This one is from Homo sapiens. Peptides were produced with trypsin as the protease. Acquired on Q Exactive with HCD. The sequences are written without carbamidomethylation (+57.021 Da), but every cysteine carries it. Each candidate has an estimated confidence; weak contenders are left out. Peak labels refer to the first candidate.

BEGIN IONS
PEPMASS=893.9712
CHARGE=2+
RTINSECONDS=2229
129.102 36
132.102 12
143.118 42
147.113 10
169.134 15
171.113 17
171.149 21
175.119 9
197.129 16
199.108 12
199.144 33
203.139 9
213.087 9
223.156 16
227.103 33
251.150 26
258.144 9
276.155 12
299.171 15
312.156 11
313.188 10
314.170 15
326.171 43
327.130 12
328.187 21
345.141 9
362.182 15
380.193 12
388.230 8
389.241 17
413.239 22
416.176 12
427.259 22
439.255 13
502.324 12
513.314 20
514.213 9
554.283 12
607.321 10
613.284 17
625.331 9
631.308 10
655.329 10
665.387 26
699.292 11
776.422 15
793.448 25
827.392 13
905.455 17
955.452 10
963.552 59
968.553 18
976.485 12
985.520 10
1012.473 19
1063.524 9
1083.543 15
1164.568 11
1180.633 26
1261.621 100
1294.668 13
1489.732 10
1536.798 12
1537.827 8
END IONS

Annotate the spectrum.
175.12 (y1), 513.31 (y4), 905.46 (y8), 976.49 (y9), 1063.52 (y10), 1164.57 (y11), 1261.62 (y12), 631.31 (y12++), 1489.73 (y14), 199.14 (b2), 413.24 (b4), 793.45 (b8-H2O), 171.15 (a2), 314.17 (internal-VVD), 326.17 (internal-DLP), 328.19 (internal-VDL)

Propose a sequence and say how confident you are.
VVVDLPTSASSSMPLQR
Match confidence: confident, 99%

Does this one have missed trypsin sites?
No.

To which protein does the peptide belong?
Phakinin (BFSP2, Q13515), residues 6 to 22.

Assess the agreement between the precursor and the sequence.
The error is -0.9 ppm relative to the theoretical m/z of 893.9720.